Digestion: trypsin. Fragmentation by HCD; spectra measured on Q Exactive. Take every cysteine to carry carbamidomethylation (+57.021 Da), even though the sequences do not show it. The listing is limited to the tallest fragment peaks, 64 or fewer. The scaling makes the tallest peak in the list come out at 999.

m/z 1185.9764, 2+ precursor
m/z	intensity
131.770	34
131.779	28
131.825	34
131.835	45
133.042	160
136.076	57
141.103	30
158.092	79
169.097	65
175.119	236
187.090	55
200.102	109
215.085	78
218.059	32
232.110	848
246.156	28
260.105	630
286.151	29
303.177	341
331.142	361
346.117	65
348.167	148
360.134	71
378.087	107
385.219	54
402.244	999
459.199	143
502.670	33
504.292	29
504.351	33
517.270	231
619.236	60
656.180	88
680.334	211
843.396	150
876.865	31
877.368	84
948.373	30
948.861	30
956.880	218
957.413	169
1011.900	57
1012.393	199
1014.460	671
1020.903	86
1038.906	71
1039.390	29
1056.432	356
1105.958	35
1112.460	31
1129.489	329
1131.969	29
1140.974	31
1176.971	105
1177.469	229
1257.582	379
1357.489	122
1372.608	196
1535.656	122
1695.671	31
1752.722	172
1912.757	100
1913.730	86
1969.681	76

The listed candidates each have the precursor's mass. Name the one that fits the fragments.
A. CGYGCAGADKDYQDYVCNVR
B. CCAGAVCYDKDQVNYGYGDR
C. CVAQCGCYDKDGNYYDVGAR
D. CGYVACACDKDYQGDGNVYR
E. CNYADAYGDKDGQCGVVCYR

Option C. The matched b and y ions number 3 for A, 5 for B, 24 for C, 3 for D and 2 for E.

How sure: confident
Labelled peaks:
133.042  a1
136.076  imm Y
158.092  y1-NH3
175.119  y1
200.102  internal AQ
218.059  internal CG
232.110  a2
246.156  y2
260.105  b2
286.151  y3-NH3
303.177  y3
331.142  b3
346.117  internal QCG
360.134  internal AQC
378.087  internal CGC
385.219  y4-NH3
402.244  y4
459.199  b4
517.270  y5
619.236  b5
680.334  y6
843.396  y7
876.865  y15^2+
948.373  y16-NH3^2+
956.880  y16^2+
1011.900  y17-H2O^2+
1012.393  y17-NH3^2+
1014.460  y9
1020.903  y17^2+
1056.432  y18^2+
1105.958  y19^2+
1112.460  y10-NH3
1129.489  y10
1176.971  parent-H2O^2+
1177.469  parent-NH3^2+
1257.582  y11
1357.489  b11
1372.608  y12
1535.656  y13
1752.722  y15
1912.757  y16